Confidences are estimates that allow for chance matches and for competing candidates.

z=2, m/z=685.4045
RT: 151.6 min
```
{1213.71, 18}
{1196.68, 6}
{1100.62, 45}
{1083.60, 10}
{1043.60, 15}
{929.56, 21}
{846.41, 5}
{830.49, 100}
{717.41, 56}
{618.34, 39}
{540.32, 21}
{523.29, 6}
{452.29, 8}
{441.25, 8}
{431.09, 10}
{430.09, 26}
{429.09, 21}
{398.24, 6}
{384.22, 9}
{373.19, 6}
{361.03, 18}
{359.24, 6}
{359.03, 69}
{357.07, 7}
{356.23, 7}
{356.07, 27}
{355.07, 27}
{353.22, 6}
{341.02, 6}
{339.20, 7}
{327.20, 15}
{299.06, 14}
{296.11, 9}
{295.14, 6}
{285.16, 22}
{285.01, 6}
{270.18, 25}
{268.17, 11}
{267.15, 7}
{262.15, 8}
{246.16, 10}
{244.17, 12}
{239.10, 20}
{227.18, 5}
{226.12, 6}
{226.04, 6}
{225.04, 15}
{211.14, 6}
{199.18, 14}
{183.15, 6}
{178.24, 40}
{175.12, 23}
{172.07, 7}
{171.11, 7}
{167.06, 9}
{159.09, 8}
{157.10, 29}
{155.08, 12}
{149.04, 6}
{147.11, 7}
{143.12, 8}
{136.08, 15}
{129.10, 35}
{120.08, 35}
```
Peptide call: [+43.0058]-LLGNVLVC[+57.0215]VLAR
Certainty: moderate
Lower-ranked matches: n/a
Observed mass: 1368.794 Da
Peak assignments: 830.49 (y7), 717.41 (y6), 1100.62 (y10), 618.34 (y5), 129.10 (a1), 157.10 (b1), 270.18 (b2), 175.12 (y1), 285.16 (LGN internal), 540.32 (b5), 929.56 (y8), 1213.71 (y11), 327.20 (b3), 1043.60 (y9), 1083.60 (y10-NH3), 246.16 (y2), 384.22 (LGNV internal), 143.12 (LG-CO internal), 441.25 (b4), 171.11 (LG internal), 172.07 (GN internal), 523.29 (b5-NH3), 1196.68 (y11-NH3), 373.19 (LVC[+57.0215] internal), 359.24 (y3)

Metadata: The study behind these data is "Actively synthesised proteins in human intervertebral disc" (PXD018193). Sample organism: Homo sapiens. Protease: trypsin. Acquisition details: instrument Orbitrap Fusion Lumos, fragmentation HCD.